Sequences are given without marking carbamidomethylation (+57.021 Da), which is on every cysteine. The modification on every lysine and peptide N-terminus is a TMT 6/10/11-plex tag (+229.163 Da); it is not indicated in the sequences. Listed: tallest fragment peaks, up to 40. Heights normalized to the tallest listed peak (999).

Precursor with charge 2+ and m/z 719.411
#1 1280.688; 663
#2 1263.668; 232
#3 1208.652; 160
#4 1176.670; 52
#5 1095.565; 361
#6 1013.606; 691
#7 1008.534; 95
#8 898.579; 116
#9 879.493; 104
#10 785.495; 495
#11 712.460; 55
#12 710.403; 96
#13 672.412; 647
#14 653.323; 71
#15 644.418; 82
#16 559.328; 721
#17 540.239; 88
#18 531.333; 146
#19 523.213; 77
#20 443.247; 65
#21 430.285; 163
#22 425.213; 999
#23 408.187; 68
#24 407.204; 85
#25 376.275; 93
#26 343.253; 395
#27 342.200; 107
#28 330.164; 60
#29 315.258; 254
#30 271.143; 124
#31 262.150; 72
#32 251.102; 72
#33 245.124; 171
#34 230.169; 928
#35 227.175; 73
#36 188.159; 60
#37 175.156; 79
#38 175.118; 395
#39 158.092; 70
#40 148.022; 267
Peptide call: LSEILLDYSR
Chance of being right: 0.99
Elemental formula: C62[13C]4H109N14[15N]O20 | Calculated monoisotopic mass: 1436.8078 Da | Intensity explained: 82% | Backbone bonds with an ion: 9 of 9 | From protein: Solute carrier family 12 member 3 (Slc12a3, P59158) | Protein positions: 940-949 | Precursor neutral mass: 1436.807 Da | Order not shown by the fragments: none
Fragment matches:
#1 1280.688; 663 <?>
#2 1263.668; 232 <?>
#3 1208.652; 160 <?>
#4 1176.670; 52 <b8>
#5 1095.565; 361 <y9>
#6 1013.606; 691 <b7>
#7 1008.534; 95 <y8>
#8 898.579; 116 <b6>
#9 879.493; 104 <y7>
#10 785.495; 495 <b5>
#11 712.460; 55 <?>
#12 710.403; 96 <precursor-H2O(2+)>
#13 672.412; 647 <b4>
#14 653.323; 71 <y5>
#15 644.418; 82 <a4>
#16 559.328; 721 <b3>
#17 540.239; 88 <y4>
#18 531.333; 146 <a3>
#19 523.213; 77 <y4-NH3>
#20 443.247; 65 <int. SEIL>
#21 430.285; 163 <b2>
#22 425.213; 999 <y3>
#23 408.187; 68 <y3-NH3>
#24 407.204; 85 <y3-H2O>
#25 376.275; 93 <?>
#26 343.253; 395 <b1>
#27 342.200; 107 <int. LLD>
#28 330.164; 60 <int. SEI>
#29 315.258; 254 <a1>
#30 271.143; 124 <?>
#31 262.150; 72 <y2>
#32 251.102; 72 <int. YS>
#33 245.124; 171 <y2-NH3>
#34 230.169; 928 <cleaved tag>
#35 227.175; 73 <int. IL>
#36 188.159; 60 <?>
#37 175.156; 79 <?>
#38 175.118; 395 <y1>
#39 158.092; 70 <y1-NH3>
#40 148.022; 267 <?>

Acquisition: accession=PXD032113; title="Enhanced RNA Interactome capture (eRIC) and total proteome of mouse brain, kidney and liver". Source organism: Mus musculus. Experimental condition: strain: C57BL/6J; genotype: wild type. Digestion enzyme: trypsin. Mass spectrometer used: Orbitrap Fusion Lumos.